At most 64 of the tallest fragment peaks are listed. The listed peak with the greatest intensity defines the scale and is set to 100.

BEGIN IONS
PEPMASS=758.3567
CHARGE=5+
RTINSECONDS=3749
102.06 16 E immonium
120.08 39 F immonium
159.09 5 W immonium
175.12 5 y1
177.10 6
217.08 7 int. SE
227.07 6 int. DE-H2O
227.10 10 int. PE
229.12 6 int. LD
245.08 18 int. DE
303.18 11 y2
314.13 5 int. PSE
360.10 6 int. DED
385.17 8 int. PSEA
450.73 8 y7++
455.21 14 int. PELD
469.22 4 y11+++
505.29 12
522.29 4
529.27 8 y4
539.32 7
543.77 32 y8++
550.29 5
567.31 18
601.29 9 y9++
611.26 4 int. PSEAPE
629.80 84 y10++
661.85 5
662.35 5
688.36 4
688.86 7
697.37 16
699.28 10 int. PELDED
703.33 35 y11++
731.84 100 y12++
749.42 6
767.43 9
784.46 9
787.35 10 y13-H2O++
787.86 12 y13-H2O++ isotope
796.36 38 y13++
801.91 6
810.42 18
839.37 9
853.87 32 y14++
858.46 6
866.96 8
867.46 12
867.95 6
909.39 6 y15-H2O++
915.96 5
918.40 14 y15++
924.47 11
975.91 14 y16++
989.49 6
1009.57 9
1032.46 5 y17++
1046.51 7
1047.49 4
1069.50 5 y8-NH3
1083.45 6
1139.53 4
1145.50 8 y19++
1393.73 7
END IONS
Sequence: [+43.0058]-KQEMLLSLKPSEAPELDEDEGFGDWSQRPEQR 0.90
Formula: C162H251N45O58S
Explained intensity: 72%
Backbone bonds with an ion: 15 of 31
From protein: Lymphocyte-specific protein 1 (LSP1, P33241)
Location: 60-91
Measured neutral mass: 3786.747 Da

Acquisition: The sample material stems from Homo sapiens. Recorded for this sample: extract: diGly (K-epsilon-GG) ubiquitin remnant enrichment; method: triplex SILAC (light/medium/heavy), basic reversed-phase fractionation, Q Exactive; silac mix: light lenalidomide 1 uM, medium lenalidomide 0.1 uM, heavy DMSO; fraction: 7. Dissociation method: HCD.